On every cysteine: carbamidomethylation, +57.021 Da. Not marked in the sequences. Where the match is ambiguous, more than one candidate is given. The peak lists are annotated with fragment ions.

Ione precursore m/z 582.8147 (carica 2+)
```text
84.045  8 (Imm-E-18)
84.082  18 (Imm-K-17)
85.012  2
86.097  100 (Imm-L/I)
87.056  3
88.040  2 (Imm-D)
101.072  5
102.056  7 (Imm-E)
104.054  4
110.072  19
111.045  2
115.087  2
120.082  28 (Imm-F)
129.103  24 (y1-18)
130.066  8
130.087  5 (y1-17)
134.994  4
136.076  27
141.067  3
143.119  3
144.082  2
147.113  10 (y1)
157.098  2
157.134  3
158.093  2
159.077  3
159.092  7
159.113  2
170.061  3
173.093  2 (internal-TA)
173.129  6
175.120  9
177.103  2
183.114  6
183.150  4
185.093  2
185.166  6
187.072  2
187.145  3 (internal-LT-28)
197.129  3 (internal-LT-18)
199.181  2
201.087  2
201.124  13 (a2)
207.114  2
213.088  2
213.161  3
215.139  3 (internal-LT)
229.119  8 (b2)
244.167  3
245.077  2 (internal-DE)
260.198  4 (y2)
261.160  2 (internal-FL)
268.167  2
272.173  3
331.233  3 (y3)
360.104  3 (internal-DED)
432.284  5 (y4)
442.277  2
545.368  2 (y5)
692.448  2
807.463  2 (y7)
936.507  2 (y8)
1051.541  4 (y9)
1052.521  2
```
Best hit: IDEDFLTALK
Estimated confidence: high
Could also be: none
Modifications: none
Chemical formula: C53H85N11O18
Precursor mass error: +6.4 ppm
Share of listed intensity explained: 61%
Residues whose order the peaks leave open: D4-F5

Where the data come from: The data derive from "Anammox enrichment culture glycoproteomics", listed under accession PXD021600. Organisms in this study: Candidatus Kuenenia stuttgartensis and Candidatus Brocadia sapporoensis. Bead-beating lysis, TCA precipitation, reduction/alkylation, trypsin digestion, HLB desalting, optional ZIC glycopeptide enrichment or in-gel digestion; nanoLC C18 on Q Exactive Plus, DDA top10 (MS2 17K or 140K resolution). Conditions of this sample: material: enrichment culture biomass. The digestion used trypsin. The experiment used HCD for fragmentation.